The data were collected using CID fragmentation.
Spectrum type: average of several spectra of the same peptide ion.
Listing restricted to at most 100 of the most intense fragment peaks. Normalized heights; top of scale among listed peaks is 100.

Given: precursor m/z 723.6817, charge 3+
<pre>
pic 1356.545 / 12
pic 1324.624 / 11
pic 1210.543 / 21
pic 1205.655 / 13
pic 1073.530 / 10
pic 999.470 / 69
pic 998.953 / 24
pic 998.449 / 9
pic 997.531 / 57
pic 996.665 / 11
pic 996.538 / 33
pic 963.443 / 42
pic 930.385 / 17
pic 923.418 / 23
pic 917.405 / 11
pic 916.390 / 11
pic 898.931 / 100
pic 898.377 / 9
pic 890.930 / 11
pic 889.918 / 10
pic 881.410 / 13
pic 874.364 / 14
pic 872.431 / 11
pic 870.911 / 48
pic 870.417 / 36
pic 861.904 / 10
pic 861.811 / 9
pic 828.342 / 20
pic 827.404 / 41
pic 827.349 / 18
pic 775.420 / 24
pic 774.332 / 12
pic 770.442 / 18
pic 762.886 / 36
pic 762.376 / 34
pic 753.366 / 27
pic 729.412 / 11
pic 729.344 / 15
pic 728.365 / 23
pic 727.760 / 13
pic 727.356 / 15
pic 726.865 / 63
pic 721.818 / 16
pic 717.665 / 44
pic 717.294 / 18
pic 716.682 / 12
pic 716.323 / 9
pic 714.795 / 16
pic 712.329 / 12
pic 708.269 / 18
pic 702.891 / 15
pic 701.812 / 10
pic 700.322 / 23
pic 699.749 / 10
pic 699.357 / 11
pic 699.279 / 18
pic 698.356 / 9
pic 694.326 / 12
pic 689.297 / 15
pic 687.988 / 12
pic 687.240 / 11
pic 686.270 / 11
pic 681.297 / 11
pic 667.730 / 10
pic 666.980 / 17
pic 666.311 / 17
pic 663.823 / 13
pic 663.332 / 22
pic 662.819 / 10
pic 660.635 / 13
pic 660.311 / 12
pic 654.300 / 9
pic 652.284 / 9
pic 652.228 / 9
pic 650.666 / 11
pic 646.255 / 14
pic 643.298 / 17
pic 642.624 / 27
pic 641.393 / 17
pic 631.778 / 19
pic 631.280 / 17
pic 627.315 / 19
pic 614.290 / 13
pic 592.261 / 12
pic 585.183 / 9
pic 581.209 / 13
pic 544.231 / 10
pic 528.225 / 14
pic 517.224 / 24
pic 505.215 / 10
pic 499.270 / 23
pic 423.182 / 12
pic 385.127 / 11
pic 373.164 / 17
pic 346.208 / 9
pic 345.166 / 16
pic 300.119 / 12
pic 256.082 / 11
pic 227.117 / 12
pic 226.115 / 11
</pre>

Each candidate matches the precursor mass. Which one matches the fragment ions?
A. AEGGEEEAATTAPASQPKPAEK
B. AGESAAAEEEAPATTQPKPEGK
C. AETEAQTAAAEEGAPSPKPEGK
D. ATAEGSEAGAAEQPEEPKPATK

Choose D, ATAEGSEAGAAEQPEEPKPATK. b and y ions matched to peaks: 1 for A, 1 for B, 1 for C and 19 for D.

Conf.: near certain
Fragment matches:
- 641.393: y6
- 770.442: y7
- 996.538: y9
- 627.315: y11²⁺
- 1324.624: y12
- 662.819: y12²⁺
- 698.356: y13²⁺
- 726.865: y14²⁺
- 762.376: y15²⁺
- 870.417: y17²⁺
- 898.931: y18²⁺
- 963.443: y19²⁺
- 998.953: y20²⁺
- 666.311: y20³⁺
- 373.164: b4
- 517.224: b6
- 646.255: b7
- 717.294: b8
- 774.332: b9
- 916.390: b11
- 654.300: y12-NH3²⁺
- 753.366: y15-H2O²⁺
- 861.904: y17-NH3²⁺
- 889.918: y18-H2O²⁺
- 226.115: b3-H2O
- 699.279: b8-H2O
- 827.349: b10-H2O
- 898.377: b11-H2O
- 917.405: b19-NH3²⁺
- 689.297: a8
- 717.665: parent-H2O³⁺
- 727.356: y14²⁺ iso1
- 762.886: y15²⁺ iso1
- 870.911: y17²⁺ iso1